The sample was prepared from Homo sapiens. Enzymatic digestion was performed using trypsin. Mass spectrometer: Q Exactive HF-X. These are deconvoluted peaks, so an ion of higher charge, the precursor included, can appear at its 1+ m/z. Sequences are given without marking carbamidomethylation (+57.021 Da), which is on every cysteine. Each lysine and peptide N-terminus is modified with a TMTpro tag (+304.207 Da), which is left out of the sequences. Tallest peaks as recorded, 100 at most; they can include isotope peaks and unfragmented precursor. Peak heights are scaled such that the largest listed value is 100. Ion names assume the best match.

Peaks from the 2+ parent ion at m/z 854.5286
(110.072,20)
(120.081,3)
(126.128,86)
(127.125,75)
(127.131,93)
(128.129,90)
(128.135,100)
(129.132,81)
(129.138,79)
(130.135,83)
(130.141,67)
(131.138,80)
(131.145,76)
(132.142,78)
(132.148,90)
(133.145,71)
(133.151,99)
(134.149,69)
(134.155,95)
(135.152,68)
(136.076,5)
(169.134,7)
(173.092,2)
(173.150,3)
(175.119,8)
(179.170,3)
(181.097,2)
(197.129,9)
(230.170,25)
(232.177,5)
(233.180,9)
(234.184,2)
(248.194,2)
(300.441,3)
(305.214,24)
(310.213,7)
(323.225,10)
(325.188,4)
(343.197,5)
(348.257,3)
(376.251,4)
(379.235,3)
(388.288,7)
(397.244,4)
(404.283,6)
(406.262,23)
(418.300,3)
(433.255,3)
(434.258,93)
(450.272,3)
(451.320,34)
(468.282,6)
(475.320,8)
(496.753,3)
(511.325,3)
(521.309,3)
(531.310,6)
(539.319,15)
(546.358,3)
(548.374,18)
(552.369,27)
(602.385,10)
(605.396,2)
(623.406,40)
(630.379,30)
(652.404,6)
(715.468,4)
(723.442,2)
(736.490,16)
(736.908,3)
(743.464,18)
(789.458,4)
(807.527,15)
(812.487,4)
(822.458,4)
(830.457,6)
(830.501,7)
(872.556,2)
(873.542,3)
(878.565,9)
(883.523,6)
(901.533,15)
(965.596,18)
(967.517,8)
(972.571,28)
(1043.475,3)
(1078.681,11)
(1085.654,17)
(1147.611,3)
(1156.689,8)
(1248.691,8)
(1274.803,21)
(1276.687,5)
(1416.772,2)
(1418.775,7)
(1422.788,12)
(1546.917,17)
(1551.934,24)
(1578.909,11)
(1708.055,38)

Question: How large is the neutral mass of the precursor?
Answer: First m/z − 1.00728, then × 2: 1707.043 Da.

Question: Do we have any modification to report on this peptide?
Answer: The answer is no.

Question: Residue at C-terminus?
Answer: K (lysine).

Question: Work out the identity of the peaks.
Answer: tag reporter 126.128; tag reporter 127.125; tag reporter 127.131; tag reporter 128.129; tag reporter 128.135; tag reporter 129.132; tag reporter 129.138; tag reporter 130.135; tag reporter 130.141; tag reporter 131.138; tag reporter 131.145; tag reporter 132.142; tag reporter 132.148; tag reporter 133.145; tag reporter 133.151; tag reporter 134.149; tag reporter 134.155; tag reporter 135.152; int. PV-CO 169.134; int. AT 173.092; int. PV 197.129; intact tag 305.214; int. PVL 310.213; int. LSAA 343.197; int. PVLS 397.244; a1 406.262; b1 434.258; y1 451.320; int. PVLSA 468.282; b2 531.310; int. PVLSAA 539.319; y2 552.369; a3 602.385; y3-H2O 605.396; y3 623.406; b3 630.379; a4 715.468; y4 736.490; b4 743.464; y5 807.527; b5-H2O 812.487; b5 830.501; a6 873.542; y6 878.565; b6-H2O 883.523; b6 901.533; y7 965.596; b7 972.571; y8 1078.681; b8 1085.654; b9 1156.689; y10 1274.803; parent 1708.055

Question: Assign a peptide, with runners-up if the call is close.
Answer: {"EPVLSAAIATK": "99%"}

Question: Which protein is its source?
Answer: Choline/ethanolamine kinase (CHKB, Q9Y259), residues 160 to 170.

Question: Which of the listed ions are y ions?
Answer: y1, y2, y3, y4, y5, y6, y7, y8 and y10.